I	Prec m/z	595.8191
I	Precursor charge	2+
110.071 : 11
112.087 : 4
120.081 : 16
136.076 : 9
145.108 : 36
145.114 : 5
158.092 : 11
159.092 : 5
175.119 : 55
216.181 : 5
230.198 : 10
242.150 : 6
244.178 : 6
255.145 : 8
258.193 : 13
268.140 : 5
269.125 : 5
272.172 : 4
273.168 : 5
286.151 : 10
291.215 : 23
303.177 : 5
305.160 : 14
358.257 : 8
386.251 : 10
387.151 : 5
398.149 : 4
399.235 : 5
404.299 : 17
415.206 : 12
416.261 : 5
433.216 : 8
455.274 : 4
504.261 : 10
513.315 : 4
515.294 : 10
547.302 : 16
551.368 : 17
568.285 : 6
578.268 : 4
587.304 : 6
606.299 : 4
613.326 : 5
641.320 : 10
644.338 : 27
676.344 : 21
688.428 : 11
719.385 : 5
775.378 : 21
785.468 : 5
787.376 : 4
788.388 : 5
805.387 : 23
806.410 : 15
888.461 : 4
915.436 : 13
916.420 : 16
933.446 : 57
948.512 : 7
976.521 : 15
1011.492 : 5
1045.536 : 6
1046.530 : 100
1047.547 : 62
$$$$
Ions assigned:
175.119 → y1 +R
303.177 → y2 +Q
416.261 → y3 +L
547.302 → y4 +M
676.344 → y5 +E
805.387 → y6 +E
933.446 → y7 +Q
258.193 → b1 +(+144.10)-L
386.251 → b2 +Q
515.294 → b3 +E
644.338 → b4 +E
775.378 → b5 +M
888.461 → b6 +L
158.092 → y1-NH3
286.151 → y2-NH3
399.235 → y3-NH3
787.376 → y6-H2O
915.436 → y7-H2O
916.420 → y7-NH3
230.198 → a1
358.257 → a2
587.304 → precursor-NH3++
242.150 → int LQ
387.151 → int QEE
112.087 → imm R-NH3
145.108 → cleaved tag
Proposed sequence: (+144.10)-LQEEMLQR
Confidence: confident
Modified residues: an iTRAQ 4-plex tag on the N-terminus | Elemental formula: C47[13C]3H87N14[15N]O16S | Error: -0.9 ppm | Explained intensity: 47% | Cleavages seen: 7 of 7 | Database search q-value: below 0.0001 | Order not fixed by the main ion series: none

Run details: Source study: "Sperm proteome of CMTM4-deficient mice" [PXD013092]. Taxon: Mus musculus. The protease used was trypsin. Spectra were acquired on Q Exactive.